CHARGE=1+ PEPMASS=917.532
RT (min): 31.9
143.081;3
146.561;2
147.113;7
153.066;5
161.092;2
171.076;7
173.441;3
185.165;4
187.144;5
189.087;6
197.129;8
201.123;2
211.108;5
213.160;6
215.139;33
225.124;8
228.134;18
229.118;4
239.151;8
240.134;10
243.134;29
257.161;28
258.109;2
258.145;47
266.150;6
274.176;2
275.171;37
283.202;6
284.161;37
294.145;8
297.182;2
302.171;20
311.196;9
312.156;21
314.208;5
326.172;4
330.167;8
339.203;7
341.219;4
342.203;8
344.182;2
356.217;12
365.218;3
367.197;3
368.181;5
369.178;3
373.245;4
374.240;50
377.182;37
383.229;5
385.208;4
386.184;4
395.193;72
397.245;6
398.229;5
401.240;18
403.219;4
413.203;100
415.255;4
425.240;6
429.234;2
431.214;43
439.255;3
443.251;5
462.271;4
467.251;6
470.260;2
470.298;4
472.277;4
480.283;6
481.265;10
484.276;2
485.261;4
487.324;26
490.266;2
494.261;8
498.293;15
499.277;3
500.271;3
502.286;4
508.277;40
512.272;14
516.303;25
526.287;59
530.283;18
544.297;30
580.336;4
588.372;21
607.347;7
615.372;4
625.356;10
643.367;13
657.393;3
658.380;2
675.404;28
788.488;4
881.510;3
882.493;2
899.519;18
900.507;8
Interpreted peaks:
y1 +K 147.113
y2 +Q 275.171
y3 +V 374.240
y4 +L 487.324
y5 +T 588.372
y6 +S 675.404
y7 +I 788.488
b2 +EI 243.134
b3 +S 330.167
b4 +T 431.214
b5 +L 544.297
b6 +V 643.367
y2-H2O 257.161
y4-NH3 470.298
y6-H2O 657.393
y6-NH3 658.380
b4-H2O 413.203
b5-H2O 526.287
b6-H2O 625.356
a2 215.139
a3 302.171
a4 403.219
a5 516.303
a6 615.372
precursor-H2O 899.519
precursor-NH3 900.507
ST-CO internal 161.092
ST-H2O internal 171.076
LV-CO internal 185.165
ST internal 189.087
IS internal 201.123
LV internal 213.160
VQ internal 228.134
TLV internal 314.208
LVQ internal 341.219
STLV internal 401.240
ISTL internal 415.255
Possible sequences:
1) EISTLVQK (prob. 0.99)
Molecular formula: C40H72N10O14; Calculated mass: 916.5229 Da; Cleavages seen: 7 of 7; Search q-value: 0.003; Protein's organism: Homo sapiens; Order taken from the database: none

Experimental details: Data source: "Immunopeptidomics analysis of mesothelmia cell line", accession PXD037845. Source species: Homo sapiens. Enzyme: none (no digestion step). The data come from Orbitrap Fusion.